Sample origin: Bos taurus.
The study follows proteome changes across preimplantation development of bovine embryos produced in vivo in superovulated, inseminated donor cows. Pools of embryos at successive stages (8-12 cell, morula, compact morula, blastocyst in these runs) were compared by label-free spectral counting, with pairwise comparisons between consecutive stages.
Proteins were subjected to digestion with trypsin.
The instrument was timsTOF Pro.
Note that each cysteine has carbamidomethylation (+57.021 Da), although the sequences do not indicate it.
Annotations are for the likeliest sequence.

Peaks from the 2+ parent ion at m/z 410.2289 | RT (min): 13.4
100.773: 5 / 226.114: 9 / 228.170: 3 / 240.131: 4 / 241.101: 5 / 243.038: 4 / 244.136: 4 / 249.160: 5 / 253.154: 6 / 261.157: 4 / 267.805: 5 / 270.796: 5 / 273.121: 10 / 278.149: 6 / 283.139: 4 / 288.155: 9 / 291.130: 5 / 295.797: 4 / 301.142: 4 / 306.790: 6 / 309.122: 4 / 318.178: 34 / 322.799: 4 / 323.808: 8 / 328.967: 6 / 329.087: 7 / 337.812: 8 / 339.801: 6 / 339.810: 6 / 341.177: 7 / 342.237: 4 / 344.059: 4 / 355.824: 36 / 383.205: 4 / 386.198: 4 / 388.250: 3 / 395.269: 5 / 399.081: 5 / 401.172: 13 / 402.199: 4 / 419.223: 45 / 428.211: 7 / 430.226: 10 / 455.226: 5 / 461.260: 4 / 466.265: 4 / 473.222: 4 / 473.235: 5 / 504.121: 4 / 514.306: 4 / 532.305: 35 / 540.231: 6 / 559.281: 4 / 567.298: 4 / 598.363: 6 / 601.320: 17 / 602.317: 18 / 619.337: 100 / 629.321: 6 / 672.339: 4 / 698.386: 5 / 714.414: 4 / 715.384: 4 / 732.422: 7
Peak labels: 261.157: y2 +NK, 318.178: y3 +G, 419.223: y4 +T, 532.305: y5 +L, 619.337: y6 +S, 732.422: y7 +L, 288.155: b3 +SLS, 402.199: y4-17, 514.306: y5-18, 601.320: y6-18, 602.317: y6-17, 714.414: y7-18
Possible sequences:
  SLSLTGNK - 0.99
Modified residues: none
Chemical formula: C34H62N10O13
Calculated mass: 818.4498 Da
Bonds covered: 6 of 7
Protein: NACHT, LRR and PYD domains-containing protein 5 (NLRP5, Q647I9)
Residues: 797-804
Measured neutral mass: 818.443 Da
Order not shown by the fragments: N7-K8